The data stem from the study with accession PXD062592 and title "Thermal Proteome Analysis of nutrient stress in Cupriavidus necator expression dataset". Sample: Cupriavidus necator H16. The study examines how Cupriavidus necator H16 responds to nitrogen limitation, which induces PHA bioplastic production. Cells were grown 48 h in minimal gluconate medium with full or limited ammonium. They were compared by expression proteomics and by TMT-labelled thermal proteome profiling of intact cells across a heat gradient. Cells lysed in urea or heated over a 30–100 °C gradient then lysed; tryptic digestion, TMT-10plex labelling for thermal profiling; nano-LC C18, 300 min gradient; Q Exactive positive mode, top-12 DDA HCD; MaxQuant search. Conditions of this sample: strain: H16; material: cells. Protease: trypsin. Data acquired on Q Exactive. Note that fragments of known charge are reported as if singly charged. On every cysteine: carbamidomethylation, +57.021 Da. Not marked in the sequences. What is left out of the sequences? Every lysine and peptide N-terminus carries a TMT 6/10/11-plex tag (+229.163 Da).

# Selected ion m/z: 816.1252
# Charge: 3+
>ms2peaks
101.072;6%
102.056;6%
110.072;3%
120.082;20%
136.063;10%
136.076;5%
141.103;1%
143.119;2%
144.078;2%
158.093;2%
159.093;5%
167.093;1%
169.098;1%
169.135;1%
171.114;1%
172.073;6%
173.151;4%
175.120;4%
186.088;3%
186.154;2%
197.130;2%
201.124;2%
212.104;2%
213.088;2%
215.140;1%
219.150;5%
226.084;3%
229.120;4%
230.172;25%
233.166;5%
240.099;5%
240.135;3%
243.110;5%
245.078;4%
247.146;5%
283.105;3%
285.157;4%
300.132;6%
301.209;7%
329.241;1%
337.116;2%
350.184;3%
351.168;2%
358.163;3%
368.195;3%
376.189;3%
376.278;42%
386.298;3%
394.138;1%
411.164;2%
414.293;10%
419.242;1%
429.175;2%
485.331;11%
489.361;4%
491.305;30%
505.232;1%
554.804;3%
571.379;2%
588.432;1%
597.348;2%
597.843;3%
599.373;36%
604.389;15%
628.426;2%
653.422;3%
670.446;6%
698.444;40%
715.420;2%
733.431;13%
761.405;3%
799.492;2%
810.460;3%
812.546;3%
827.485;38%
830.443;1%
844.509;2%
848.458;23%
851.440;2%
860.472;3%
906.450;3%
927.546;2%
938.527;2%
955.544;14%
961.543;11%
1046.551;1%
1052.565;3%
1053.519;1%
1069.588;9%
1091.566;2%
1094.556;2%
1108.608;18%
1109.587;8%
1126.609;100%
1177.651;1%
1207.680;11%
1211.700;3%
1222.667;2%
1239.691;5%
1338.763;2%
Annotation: 376.278 = y1 +K; 491.305 = y2 +D; 604.389 = y3 +I; 733.431 = y4 +E; 848.458 = y5 +D; 961.543 = y6 +L; 1108.608 = y7 +F; 1207.680 = y8 +V; 301.209 = b1 +A; 414.293 = b2 +I; 485.331 = b3 +A; 599.373 = b4 +N; 698.444 = b5 +V; 827.485 = b6 +E; 955.544 = b7 +Q; 1069.588 = b8 +N; 1126.609 = b9 +G; 1239.691 = b10 +I; 1338.763 = b11 +V; 715.420 = y4-H2O; 830.443 = y5-H2O; 1052.565 = b8-NH3; 1109.587 = b9-NH3; 1222.667 = b10-NH3; 386.298 = a2; 571.379 = a4; 670.446 = a5; 799.492 = a6; 927.546 = a7; 1211.700 = a10; 143.119 = int. GI-CO; 144.078 = int. NG-CO; 158.093 = int. AN-CO; 171.114 = int. GI; 172.073 = int. NG; 186.088 = int. AN; 201.124 = int. VE-CO; 219.150 = int. VF-CO; 229.120 = int. VE; 243.110 = int. QN; 245.078 = int. DE; 247.146 = int. VF; 285.157 = int. ANV; 300.132 = int. QNG; 358.163 = int. LDE; 376.189 = int. FLD; 429.175 = int. EQNG; 505.232 = int. FLDE; 101.072 = immonium Q; 102.056 = immonium E; 120.082 = immonium F; 230.172 = cleaved tag
Putative peptide: AIANVEQNGIVFLDEIDK
Confidence: firm, 99%
Runners-up: none
Modified residues: only the fixed ones; Monoisotopic mass: 2445.3521 Da; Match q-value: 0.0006; Source protein: ATP-dependent protease ATPase subunit HslU (hslU, Q0KF69); Position in protein: 243-260; Taxon: Cupriavidus necator